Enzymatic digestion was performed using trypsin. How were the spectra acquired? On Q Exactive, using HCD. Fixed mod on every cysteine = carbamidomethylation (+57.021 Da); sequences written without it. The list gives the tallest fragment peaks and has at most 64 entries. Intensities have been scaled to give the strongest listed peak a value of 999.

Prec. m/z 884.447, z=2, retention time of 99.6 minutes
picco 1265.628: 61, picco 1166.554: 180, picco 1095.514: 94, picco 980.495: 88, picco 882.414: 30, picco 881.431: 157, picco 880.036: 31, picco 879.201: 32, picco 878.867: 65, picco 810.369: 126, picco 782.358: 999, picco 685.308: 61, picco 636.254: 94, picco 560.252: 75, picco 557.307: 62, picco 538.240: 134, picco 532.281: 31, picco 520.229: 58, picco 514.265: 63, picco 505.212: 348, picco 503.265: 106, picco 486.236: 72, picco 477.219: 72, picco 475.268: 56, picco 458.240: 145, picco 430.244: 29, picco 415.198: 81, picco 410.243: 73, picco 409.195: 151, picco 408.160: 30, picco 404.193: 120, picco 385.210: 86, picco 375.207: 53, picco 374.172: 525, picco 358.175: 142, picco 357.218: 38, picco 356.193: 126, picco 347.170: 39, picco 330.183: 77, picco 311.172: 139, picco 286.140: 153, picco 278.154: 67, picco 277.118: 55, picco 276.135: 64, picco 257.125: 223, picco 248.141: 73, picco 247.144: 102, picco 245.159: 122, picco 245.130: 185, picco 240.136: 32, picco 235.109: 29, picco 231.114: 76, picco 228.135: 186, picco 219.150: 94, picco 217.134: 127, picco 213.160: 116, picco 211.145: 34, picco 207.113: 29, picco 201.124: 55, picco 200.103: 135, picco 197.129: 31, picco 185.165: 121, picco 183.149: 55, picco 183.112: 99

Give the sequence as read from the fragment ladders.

For precursor m/z 884.447 and charge 2+: neutral mass 1766.879 Da.

Starting from water plus a proton (19.018), the y series reads from the C-terminus:
y2 278.154: +259.136 = a gap that fits K + M (order open)
y3 409.195: +131.041 = M
y4 538.240: +129.045 = E
y5 685.308: +147.068 = F
y6 782.358: +97.050 = P
y7 881.431: +99.073 = V
y8 980.495: +99.064 = V
y9 1095.514: +115.019 = D
y10 1166.554: +71.040 = A
y11 1265.628: +99.074 = V
From the final y ion to the full peptide (MH+): 502.26 = a gap, left open

b ladder, read from the N-terminal end, beginning with a proton (1.007):
b 228.135: +227.128 = a gap that fits A + R, or L/I + N, or Q + V (order open)
b 356.193: +128.058 = Q
b 503.265: +147.072 = F

Result: [227.128 Da]QFVADVVPFEM[259.136 Da], incomplete where a mass is shown.

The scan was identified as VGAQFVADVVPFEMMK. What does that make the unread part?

VGA accounts for the 227.128 gap (calc. 227.127).
MK accounts for the 259.136 gap (calc. 259.135).
Its calculated mass is 1766.874 Da, and the precursor gives 1766.879.

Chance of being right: 0.99
Peak labels:
ion	m/z
y2	278.154
y3	409.195
y4	538.240
y5	685.308
y6	782.358
y7	881.431
y8	980.495
y9	1095.514
y10	1166.554
y11	1265.628
b3	228.135
b4	356.193
b5	503.265
y4-H2O	520.229
b5-NH3	486.236
a5	475.268
int. GAQ	257.125
int. VAD	286.140
int. AQF	347.170
int. PFE	374.172
int. VADV	385.210
int. GAQF	404.193
int. FEM	408.160
int. PFEM	505.212
int. PFEMM	636.254